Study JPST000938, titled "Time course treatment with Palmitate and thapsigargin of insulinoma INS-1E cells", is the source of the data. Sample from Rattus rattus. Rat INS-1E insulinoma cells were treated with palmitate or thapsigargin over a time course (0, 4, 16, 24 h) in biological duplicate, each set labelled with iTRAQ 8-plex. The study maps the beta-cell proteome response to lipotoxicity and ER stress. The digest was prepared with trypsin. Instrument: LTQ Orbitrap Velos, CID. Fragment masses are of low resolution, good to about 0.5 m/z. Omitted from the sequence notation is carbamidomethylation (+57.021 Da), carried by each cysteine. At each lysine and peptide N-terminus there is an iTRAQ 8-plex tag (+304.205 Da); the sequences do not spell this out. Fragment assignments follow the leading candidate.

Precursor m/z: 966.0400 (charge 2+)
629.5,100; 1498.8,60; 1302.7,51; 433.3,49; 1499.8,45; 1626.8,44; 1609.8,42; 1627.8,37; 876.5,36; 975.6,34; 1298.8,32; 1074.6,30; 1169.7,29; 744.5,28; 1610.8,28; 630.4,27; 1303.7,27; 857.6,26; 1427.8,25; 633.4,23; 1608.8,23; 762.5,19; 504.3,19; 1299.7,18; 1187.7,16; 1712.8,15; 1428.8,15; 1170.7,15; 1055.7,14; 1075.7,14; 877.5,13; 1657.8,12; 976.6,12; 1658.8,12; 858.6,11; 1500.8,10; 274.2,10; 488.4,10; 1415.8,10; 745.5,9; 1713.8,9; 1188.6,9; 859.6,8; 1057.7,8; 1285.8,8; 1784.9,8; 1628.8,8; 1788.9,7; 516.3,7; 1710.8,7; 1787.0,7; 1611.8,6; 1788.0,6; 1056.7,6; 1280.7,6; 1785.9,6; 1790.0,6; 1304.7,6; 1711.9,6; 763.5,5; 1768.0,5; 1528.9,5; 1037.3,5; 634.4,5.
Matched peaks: 274.2 [y2], 516.3 [y4], 629.5 [y5], 744.5 [y6], 857.6 [y7], 1055.7 [y9], 1169.7 [y10], 1298.8 [y11], 1427.8 [y12], 1498.8 [y13], 433.3 [b1], 504.3 [b2], 633.4 [b3], 762.5 [b4], 876.5 [b5], 975.6 [b6], 1074.6 [b7], 1187.7 [b8], 1302.7 [b9], 1415.8 [b10], 1528.9 [b11], 1657.8 [b12], 1280.7 [y11-H2O], 1057.7 [b7-NH3], 1285.8 [b9-NH3], 630.4 [y5 iso1], 634.4 [b3 iso1], 763.5 [b4 iso1], 858.6 [y7 iso1], 877.5 [b5 iso1], 976.6 [b6 iso1], 1075.7 [b7 iso1], 1188.6 [b8 iso1], 1299.7 [y11 iso1], 1303.7 [b9 iso1], 1428.8 [y12 iso1], 1499.8 [y13 iso1], 1658.8 [b12 iso1]
Putative peptide: QAEENVVIDILEVR (prob. 0.99)
Monoisotopic mass: 1930.0678 Da; Explained intensity: 72%; Order not shown by the fragments: V13-R14